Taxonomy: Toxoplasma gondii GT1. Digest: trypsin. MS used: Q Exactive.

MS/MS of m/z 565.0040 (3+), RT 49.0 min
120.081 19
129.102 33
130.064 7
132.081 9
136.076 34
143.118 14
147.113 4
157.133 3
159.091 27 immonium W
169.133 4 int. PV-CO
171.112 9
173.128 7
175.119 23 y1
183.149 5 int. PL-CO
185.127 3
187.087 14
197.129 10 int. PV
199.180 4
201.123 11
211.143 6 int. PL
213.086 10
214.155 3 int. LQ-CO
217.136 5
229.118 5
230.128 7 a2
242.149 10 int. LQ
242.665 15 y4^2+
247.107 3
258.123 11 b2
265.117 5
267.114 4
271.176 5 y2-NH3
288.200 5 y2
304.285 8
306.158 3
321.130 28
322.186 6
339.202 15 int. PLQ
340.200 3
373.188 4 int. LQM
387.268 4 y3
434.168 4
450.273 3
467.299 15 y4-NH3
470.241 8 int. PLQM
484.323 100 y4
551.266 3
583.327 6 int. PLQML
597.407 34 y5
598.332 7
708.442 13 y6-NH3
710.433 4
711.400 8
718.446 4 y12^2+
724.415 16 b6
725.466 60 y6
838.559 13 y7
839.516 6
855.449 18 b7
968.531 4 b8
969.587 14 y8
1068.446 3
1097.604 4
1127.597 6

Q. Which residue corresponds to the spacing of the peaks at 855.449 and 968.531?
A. Subtraction gives 113.082, which matches the residue mass of leucine or isoleucine (L/I) (113.084).

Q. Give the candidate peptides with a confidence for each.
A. AWKPLQMLQLPVLR, 99%

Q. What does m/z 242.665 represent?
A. The m/z 242.665 peak is y4^2+, meaning the last 4 residues (PVLR), charge 2+.